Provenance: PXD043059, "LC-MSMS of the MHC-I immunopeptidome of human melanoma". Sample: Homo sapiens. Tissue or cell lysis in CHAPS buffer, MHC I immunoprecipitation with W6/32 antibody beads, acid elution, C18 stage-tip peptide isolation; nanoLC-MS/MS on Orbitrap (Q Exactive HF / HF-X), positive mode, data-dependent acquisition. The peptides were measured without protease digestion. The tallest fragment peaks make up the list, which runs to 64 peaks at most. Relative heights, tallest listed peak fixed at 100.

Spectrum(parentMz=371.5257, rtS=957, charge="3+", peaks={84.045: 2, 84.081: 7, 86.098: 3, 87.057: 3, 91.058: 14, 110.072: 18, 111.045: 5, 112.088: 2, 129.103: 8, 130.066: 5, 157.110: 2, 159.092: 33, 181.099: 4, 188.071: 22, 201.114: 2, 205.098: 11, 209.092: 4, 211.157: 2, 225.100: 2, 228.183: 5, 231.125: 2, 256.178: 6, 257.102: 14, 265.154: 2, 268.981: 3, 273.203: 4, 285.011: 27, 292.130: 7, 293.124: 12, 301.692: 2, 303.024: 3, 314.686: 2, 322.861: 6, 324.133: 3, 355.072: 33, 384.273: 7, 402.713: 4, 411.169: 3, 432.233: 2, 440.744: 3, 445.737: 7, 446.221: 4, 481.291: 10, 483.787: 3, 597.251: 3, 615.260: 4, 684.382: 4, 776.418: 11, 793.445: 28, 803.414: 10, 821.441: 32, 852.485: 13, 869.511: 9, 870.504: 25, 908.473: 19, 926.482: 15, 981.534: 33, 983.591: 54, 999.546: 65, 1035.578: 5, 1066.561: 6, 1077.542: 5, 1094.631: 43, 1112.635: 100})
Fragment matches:
159.092: immonium W
821.441: b7
793.445: a7
908.473: b8
110.072: immonium H
205.098: y1
481.291: b4-NH3
292.130: y2
84.081: immonium K-NH3
384.273: b3
445.737: b8-H2O(2+)
256.178: b2
228.183: a2
684.382: b6
402.713: b7-NH3(2+)
615.260: y5
324.133: internal GEH
87.057: immonium N
112.088: immonium R-NH3
84.045: immonium E-H2O
Proposed sequence: RVKNGEHSW
Certainty: confident, 99%
PTMs: none; Error: +2.7 ppm; Backbone bonds with an ion: 6 of 8; Precursor neutral mass: 1111.555 Da; Residues whose order the peaks leave open: R1-V2, G5-E6